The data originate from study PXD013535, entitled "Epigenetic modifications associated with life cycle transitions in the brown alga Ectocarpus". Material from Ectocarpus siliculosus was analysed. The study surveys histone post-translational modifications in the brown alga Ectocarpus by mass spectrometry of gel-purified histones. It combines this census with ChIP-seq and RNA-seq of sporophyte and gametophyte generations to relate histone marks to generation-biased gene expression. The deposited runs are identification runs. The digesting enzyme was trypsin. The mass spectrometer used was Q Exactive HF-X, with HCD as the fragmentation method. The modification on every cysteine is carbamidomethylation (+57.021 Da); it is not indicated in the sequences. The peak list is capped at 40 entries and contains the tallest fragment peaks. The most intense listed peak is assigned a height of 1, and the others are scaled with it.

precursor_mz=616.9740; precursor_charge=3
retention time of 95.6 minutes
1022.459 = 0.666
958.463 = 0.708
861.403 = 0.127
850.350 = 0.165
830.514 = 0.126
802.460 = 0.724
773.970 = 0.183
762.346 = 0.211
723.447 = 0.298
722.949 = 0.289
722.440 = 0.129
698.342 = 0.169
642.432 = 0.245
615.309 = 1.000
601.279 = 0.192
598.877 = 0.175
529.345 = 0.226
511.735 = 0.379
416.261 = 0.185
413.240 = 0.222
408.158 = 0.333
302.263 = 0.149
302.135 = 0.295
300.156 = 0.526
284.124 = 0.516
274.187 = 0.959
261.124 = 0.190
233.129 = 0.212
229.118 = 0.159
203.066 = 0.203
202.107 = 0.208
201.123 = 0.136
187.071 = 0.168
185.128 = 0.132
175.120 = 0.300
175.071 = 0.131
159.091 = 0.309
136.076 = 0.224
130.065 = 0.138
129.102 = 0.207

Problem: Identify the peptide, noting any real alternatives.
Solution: DSVLDALLPYM[Oxidation]PEDVR
Reliability: 99%

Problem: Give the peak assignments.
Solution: {"136.076": "Imm-Y", "175.071": "a2", "175.120": "y1", "185.128": "AL internal", "187.071": "DA internal", "201.123": "LD-CO internal", "203.066": "b2", "229.118": "LD internal", "233.129": "PY-CO internal", "261.124": "PY internal", "274.187": "y2", "284.124": "b3-H2O", "300.156": "LDA internal", "302.135": "b3", "408.158": "PYM[Oxidation] internal", "413.240": "LDAL internal", "511.735": "y8^2+", "601.279": "b6", "615.309": "y5", "698.342": "y6-CH4SO", "762.346": "y6", "958.463": "y8-CH4SO", "1022.459": "y8"}

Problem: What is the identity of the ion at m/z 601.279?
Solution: m/z 601.279 represents b6, namely the first 6 residues (DSVLDA), charge 1+.

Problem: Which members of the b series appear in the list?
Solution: b2, b3 and b6.